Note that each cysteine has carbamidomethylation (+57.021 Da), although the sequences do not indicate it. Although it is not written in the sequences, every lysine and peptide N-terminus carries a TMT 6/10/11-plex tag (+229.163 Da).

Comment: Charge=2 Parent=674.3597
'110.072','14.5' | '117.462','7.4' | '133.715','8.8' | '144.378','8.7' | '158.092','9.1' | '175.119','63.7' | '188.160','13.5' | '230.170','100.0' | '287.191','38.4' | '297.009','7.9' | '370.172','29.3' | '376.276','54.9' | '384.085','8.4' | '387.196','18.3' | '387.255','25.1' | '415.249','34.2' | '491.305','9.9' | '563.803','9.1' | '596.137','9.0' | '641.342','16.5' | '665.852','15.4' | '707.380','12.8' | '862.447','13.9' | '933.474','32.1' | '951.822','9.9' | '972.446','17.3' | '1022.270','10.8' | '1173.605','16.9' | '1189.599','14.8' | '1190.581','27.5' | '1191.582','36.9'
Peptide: GQPESEDK [99%]
Mods: only the fixed ones
Chemical formula: C51[13C]8H96N12[15N]2O21
Theoretical neutral mass: 1346.7084 Da
Share of listed intensity explained: 51%
Specificity: one end was not made by the enzyme
Order not fixed by the main ion series: P3-E4, S5-E6
Matched peaks: [(376.276, "y_1"), (491.305, "y_2"), (707.380, "y_4"), (933.474, "y_6"), (287.191, "b_1"), (415.249, "b_2"), (641.342, "b_4"), (972.446, "b_7"), (387.255, "a_2"), (665.852, "parent-NH3++"), (230.170, "cleaved tag")]

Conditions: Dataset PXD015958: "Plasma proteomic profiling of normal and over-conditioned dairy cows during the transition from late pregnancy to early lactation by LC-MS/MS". Sample organism: Bos taurus. Enzyme: trypsin. Acquired on Q Exactive Plus.